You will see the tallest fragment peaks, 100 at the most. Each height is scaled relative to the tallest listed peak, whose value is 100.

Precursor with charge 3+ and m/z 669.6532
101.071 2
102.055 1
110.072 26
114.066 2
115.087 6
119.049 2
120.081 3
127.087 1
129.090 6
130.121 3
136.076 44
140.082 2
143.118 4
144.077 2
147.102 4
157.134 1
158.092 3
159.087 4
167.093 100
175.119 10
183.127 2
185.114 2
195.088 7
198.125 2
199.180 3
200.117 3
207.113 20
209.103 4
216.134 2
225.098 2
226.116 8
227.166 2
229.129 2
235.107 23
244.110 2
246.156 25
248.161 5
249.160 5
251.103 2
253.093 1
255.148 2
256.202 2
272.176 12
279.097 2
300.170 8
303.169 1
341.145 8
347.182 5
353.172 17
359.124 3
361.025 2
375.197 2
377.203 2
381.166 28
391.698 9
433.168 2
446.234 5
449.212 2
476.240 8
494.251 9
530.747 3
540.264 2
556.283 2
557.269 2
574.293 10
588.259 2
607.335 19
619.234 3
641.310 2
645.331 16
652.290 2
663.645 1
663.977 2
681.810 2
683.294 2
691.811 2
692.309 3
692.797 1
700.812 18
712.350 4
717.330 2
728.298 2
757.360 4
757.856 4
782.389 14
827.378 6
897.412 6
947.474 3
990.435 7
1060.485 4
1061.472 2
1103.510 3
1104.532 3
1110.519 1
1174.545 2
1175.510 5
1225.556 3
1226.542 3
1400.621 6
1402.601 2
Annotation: 175.119 (y1), 246.156 (y2), 375.197 (y3), 446.234 (y4), 574.293 (y5), 645.331 (y6), 782.389 (y7), 391.698 (y7 2+), 897.412 (y8), 449.212 (y8 2+), 1060.485 (y9), 530.747 (y9 2+), 1175.510 (y10), 588.259 (y10 2+), 652.290 (y11 2+), 1400.621 (y12), 700.812 (y12 2+), 757.360 (y13 2+), 381.166 (b2), 494.251 (b3), 607.335 (b4), 947.474 (b7), 1110.519 (b8), 1225.556 (b9), 681.810 (b10 2+), 717.330 (b11 2+), 158.092 (y1-NH3), 229.129 (y2-NH3), 556.283 (y5-H2O), 557.269 (y5-NH3), 691.811 (y12-H2O 2+), 692.309 (y12-NH3 2+), 476.240 (b3-H2O), 167.093 (a1), 353.172 (a2), 663.645 (precursor-H2O 3+), 663.977 (precursor-NH3 3+), 209.103 (int(HA)), 225.098 (int(DH-CO)), 251.103 (int(DY-CO)), 253.093 (int(DH)), 272.176 (int(WI-CO)), 279.097 (int(DY)), 300.170 (int(WI)), 341.145 (int(PQD)), 619.234 (int(PQDYD)), 101.071 (imm. Q), 102.055 (imm. E), 110.072 (imm. H), 136.076 (imm. Y), 757.856 (y13 2+ M+1)
Best hit: H[Carbamidomethyl]WILPQDYDHAQAEAR, low; [Carbamidomethyl]-HWILPQDYDHAQAEAR, very low
From protein: Reticulocalbin-1 (RCN1, Q15293) | Position in protein: 271-286 | Species: Homo sapiens | Measured neutral mass: 2005.938 Da

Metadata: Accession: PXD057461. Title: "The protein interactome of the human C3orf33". Source organism: Homo sapiens. Conditions of this sample: strain: U2OS; material: cells; genotype: stable expression of 3xFlag-tagged C3orf33; treatment: anti-Flag affinity purification; medium: DMEM high glucose with 10% FBS; extract: anti-Flag bead eluate (3xFlag peptide competition). For digestion, trypsin was used. Data were collected on Q Exactive.